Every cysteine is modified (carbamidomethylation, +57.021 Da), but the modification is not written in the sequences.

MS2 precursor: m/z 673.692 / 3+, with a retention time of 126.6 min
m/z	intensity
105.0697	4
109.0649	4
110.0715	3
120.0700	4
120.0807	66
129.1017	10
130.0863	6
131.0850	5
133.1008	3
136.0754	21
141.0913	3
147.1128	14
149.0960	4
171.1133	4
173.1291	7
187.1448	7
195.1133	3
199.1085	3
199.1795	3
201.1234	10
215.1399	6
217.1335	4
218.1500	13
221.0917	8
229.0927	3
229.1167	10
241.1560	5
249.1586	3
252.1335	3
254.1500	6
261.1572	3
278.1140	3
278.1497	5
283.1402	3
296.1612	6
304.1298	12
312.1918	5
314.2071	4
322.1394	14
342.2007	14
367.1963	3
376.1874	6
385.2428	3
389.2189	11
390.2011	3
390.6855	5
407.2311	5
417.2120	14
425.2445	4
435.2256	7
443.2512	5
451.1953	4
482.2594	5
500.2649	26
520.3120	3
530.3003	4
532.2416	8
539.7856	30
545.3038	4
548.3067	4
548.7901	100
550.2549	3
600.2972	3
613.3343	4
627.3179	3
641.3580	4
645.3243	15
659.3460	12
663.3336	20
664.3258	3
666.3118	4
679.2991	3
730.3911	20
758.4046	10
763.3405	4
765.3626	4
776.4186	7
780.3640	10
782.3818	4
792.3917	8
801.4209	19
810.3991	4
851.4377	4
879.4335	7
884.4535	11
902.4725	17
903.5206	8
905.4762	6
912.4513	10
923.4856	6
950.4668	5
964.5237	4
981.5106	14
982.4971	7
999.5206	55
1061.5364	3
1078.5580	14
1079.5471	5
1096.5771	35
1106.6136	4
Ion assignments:
548.7901,y11 2+
120.0807,Imm-F
999.5206,y10
1096.5771,y11
539.7856,y11-H2O 2+
500.2649,y10 2+
136.0754,Imm-Y
663.3336,b6
801.4209,y8
902.4725,y9
645.3243,b6-H2O
147.1128,y1
1078.5580,y11-H2O
981.5106,y10-H2O
342.2007,int. IID
322.1394,b3
417.2120,b4-H2O
218.1500,y2
659.3460,y6
304.1298,b3-H2O
884.4535,y9-H2O
229.1167,int. ID
201.1234,y2-NH3
758.4046,b7-H2O
129.1017,y1-H2O
221.0917,b2
435.2256,b4
982.4971,y10-NH3
187.1448,int. TI-CO
776.4186,b7
923.4856,b8
215.1399,int. TI
296.1612,int. PPT
905.4762,b8-H2O
376.1874,int. DIF
130.0863,y1-NH3
443.2512,int. TIID
1079.5471,y11-NH3
407.2311,a4
278.1497,int. PPT-H2O
530.3003,b5-H2O
545.3038,y5
171.1133,int. VA
548.3067,b5
367.1963,int. PPTA
385.2428,int. GTII
195.1133,int. PP
520.3120,a5
229.0927,int. NN
261.1572,int. IF
199.1085,int. PT
Top candidate: YGTIIDIFPPTAANNNVAK [0.99]
Modifications: none | Calculated mass: 2018.0473 Da | Bonds covered: 14 of 18

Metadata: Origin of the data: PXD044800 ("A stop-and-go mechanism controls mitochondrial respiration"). The sample is from Saccharomyces cerevisiae. Digestion protease: trypsin. Recorded on Orbitrap Exploris 480.